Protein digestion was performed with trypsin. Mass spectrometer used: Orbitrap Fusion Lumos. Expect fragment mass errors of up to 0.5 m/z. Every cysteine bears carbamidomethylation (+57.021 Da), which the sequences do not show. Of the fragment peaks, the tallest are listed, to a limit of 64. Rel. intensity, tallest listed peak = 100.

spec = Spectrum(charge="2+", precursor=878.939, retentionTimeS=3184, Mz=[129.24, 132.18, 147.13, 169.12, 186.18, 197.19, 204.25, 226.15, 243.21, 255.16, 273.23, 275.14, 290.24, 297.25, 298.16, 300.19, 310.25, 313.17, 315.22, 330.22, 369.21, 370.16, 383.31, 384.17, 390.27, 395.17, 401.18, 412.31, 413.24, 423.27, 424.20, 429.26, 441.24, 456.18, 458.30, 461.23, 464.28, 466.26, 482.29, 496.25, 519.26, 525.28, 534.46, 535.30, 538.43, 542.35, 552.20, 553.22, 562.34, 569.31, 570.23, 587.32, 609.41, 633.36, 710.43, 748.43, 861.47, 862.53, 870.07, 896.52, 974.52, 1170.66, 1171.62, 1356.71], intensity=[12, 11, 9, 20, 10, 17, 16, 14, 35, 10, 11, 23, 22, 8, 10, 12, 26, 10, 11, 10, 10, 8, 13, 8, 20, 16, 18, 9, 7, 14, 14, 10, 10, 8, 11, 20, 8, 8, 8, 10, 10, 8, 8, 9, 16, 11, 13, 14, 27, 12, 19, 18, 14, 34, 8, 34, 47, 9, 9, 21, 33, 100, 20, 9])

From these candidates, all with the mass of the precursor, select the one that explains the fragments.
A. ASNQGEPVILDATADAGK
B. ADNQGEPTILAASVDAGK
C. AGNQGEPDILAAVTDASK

Choice A (ASNQGEPVILDATADAGK). Matched b and y ions by option: 17 for A, 5 for B and 4 for C.

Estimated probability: 0.99
Peak identities:
147.13	y1+
186.18	y2-H2O+
204.25	y2+
255.16	b3-H2O+
273.23	b3+
275.14	y3+
390.27	y4+
401.18	b4+
441.24	b5-NH3+
458.30	b5+
461.23	y5+
562.34	y6+
569.31	b6-H2O+
570.23	b6-NH3+
587.32	b6+
633.36	y7+
748.43	y8+
861.47	y9+
862.53	y9+ iso1
870.07	precursor-H2O++
896.52	b9+
974.52	y10+
1170.66	y12+
1171.62	y12+ iso1
1356.71	y14+